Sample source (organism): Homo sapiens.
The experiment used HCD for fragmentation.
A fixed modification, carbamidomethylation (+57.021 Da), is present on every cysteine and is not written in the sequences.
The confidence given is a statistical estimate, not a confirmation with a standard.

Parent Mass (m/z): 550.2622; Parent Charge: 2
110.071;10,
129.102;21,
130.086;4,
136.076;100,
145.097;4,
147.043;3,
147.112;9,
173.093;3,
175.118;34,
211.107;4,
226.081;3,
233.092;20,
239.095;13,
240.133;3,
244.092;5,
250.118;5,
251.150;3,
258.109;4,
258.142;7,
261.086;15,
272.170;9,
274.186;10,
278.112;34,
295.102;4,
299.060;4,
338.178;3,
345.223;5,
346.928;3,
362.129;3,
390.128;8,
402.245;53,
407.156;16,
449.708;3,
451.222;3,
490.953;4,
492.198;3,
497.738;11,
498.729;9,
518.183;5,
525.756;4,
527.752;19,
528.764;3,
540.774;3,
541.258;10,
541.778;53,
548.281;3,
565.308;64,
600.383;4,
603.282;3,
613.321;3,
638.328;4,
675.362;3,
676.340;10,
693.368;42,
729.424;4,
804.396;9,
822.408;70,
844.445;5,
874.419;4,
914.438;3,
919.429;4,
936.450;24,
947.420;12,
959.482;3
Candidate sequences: {"YNEQYGAVR": "high, 99%"}
Mods: none; Molecular formula: C48H70N14O16; Theoretical neutral mass: 1098.5094 Da; Intensity explained: 64%; Order taken from the database: none
Assigned peaks: 175.118 y1, 274.186 y2, 345.223 y3, 402.245 y4, 565.308 y5, 693.368 y6, 822.408 y7, 936.450 y8, 278.112 b2, 407.156 b3, 548.281 y5-NH3, 676.340 y6-NH3, 804.396 y7-H2O, 919.429 y8-NH3, 261.086 b2-NH3, 390.128 b3-NH3, 518.183 b4-NH3, 250.118 a2, 541.258 precursor-H2O^2, 226.081 int(NE-H2O), 244.092 int(NE), 258.109 int(EQ), 136.076 imm(Y)